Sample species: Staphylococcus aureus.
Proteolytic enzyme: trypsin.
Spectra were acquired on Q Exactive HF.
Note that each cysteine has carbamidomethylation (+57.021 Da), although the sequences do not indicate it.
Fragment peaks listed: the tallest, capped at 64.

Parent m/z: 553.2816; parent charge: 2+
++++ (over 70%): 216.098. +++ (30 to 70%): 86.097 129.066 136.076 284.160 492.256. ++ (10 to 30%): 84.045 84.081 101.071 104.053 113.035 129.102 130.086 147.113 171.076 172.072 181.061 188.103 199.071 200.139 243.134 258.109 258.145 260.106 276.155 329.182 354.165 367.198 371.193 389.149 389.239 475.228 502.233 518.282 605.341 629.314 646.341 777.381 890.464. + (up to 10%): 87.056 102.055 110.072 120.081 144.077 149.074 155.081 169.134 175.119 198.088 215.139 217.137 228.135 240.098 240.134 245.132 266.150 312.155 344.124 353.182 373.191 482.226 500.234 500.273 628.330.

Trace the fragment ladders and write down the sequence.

The precursor ion (m/z 553.2816, charge 2+) has a neutral mass of 1104.549 Da.

y ladder as read from the C-terminus, with water plus a proton (19.018) as the base:
y1 147.113: +128.095 = K
y2 276.155: +129.042 = E
y3 389.239: +113.084 = L/I
y4 518.282: +129.043 = E
y5 646.341: +128.059 = Q
y6 777.381: +131.040 = M
y7 890.464: +113.083 = L/I
Step from the final y ion to the whole peptide (MH+): 215.09 = possibly N + T, or Q + S

For the b series, read from the N-terminus and start from a proton (1.007):
b2 216.098: +215.091 = possibly N + T, or Q + S
b3 329.182: +113.084 = L/I

These singly charged ions give only part of the sequence: <gap 215.091>LMQELEK. L is written for L/I.

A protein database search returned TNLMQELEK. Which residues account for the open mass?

215.091: TN, 215.091 by calculation
Total: 1104.549 Da calculated, 1104.549 Da from the precursor.

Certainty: 0.99
Peak assignments: 84.045 imm E-H2O, 84.081 imm K-NH3, 86.097 imm L/I, 87.056 imm N, 101.071 imm Q, 102.055 imm E, 104.053 imm M, 129.102 y1-H2O, 130.086 y1-NH3, 147.113 y1, 188.103 a2, 198.088 b2-H2O, 199.071 b2-NH3, 200.139 int(NL-CO), 215.139 int(EL-CO), 216.098 b2, 217.137 int(LM-CO), 228.135 int(NL), 240.098 int(QE-H2O), 243.134 int(EL), 245.132 int(LM), 258.109 int(QE), 258.145 y2-H2O, 260.106 int(MQ), 276.155 y2, 312.155 b3-NH3, 329.182 b3, 353.182 int(QEL-H2O), 371.193 int(QEL), 373.191 int(LMQ), 389.149 int(MQE), 389.239 y3, 500.234 int(QELE), 500.273 y4-H2O, 502.233 int(LMQE), 518.282 y4, 628.330 y5-H2O, 629.314 y5-NH3, 646.341 y5, 777.381 y6, 890.464 y7